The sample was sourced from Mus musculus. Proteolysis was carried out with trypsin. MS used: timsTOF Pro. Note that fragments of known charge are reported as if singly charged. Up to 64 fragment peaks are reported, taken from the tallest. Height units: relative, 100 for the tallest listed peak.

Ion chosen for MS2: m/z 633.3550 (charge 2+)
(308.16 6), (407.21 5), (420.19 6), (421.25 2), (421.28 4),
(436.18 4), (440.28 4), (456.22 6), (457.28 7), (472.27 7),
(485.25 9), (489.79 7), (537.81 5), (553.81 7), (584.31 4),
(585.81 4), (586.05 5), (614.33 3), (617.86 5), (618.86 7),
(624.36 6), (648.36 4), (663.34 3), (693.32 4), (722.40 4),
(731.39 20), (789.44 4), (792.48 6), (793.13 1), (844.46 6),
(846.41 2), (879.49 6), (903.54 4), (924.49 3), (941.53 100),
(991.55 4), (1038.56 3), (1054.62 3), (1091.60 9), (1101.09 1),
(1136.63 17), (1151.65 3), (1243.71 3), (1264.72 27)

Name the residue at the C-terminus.
R (arginine).

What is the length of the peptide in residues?
The peptide has 10 residues.

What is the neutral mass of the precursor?
First m/z − 1.00728, then × 2: 1264.695 Da.

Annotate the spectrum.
[(308.16, "b3-NH3+"), (421.28, "internal-PLPI"), (457.28, "internal-PIFV"), (485.25, "y3+"), (584.31, "y4+"), (624.36, "prec-H2O++"), (731.39, "y5+"), (844.46, "y6+"), (924.49, "y7-NH3+"), (941.53, "y7+"), (1054.62, "y8+"), (1091.60, "b9+"), (1151.65, "y9+")]

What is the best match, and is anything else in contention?
NPLPIFVYFR, 0.99

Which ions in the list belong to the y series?
y3, y4, y5, y6, y7, y8 and y9.

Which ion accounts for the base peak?
m/z 941.53 represents y7+, namely the last 7 residues (PIFVYFR), charge 1+.